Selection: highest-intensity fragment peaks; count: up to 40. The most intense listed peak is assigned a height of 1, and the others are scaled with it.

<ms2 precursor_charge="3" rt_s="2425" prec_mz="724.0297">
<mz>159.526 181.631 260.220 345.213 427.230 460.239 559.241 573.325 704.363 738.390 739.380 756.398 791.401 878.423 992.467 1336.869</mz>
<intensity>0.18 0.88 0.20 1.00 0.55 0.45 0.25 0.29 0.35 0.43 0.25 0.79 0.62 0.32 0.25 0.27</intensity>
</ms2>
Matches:
1. AAIIHYSPPVENSSMIDPTK [probable, 90%]
PTMs: none | Monoisotopic mass: 2169.0776 Da | Intensity explained: 71% | Bond coverage: 9 of 19 | Measured neutral mass: 2169.067 Da | Cleavage: one end was not made by the enzyme | Order not fixed by the main ion series: A1-S7, P9-E11, P18-K20
Fragment ions: y3 at 345.213 | b8^2 at 427.230 | y4 at 460.239 | y5 at 573.325 | y6 at 704.363 | b7-H2O at 738.390 | b7 at 756.398 | y7 at 791.401 | y8 at 878.423 | y9 at 992.467

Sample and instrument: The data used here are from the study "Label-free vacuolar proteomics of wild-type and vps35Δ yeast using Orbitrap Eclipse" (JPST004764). The biological material was derived from Saccharomyces cerevisiae. Experimental condition: strain: BY4741; material: isolated vacuoles; genotype: vps35 deletion; time: stationary phase. The proteins were cleaved with trypsin. Acquisition details: instrument Orbitrap Eclipse, fragmentation HCD.